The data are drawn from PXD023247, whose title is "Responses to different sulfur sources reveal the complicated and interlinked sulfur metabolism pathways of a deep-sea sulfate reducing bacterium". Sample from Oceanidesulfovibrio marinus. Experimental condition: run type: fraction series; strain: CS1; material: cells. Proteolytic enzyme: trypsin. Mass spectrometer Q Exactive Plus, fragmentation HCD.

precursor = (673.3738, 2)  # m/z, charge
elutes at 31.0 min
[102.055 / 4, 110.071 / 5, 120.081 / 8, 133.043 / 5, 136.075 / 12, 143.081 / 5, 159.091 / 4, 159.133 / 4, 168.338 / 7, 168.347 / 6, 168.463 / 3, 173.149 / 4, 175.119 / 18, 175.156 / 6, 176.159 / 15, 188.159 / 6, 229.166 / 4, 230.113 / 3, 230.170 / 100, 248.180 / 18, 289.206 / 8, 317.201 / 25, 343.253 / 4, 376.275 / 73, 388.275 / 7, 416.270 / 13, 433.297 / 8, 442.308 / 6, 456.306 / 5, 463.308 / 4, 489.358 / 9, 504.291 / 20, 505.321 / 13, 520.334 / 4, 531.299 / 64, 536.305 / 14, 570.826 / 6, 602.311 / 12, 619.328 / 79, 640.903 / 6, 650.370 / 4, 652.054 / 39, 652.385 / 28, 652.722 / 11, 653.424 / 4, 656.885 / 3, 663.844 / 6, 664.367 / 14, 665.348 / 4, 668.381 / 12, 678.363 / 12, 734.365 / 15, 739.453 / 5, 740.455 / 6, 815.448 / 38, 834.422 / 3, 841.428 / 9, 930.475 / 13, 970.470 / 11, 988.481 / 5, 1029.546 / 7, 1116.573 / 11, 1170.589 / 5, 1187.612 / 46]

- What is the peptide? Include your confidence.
  (+229.16)-SVDFYEK(+229.16)
Certainty: 0.99

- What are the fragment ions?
  376.275 -> y1, 505.321 -> y2, 668.381 -> y3, 815.448 -> y4, 930.475 -> y5, 1029.546 -> y6, 317.201 -> b1, 416.270 -> b2, 531.299 -> b3, 678.363 -> b4, 841.428 -> b5, 970.470 -> b6, 650.370 -> y3-H2O, 289.206 -> a1, 388.275 -> a2, 664.367 -> p-H2O^2+, 102.055 -> Imm-E, 120.081 -> Imm-F, 136.075 -> Imm-Y, 230.170 -> whole tag

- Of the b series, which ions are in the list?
  b1, b2, b3, b4, b5 and b6.

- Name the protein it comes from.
  Alcohol dehydrogenase (DQK91_04400, A0A6P1ZLB7), residues 133 to 139.

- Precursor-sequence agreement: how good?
  The calculated m/z comes out at 673.3738, for an error of 0.0 ppm.

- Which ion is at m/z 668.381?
  The peak at m/z 668.381 belongs to y3, i.e. the last 3 residues (YEK), charge 1+.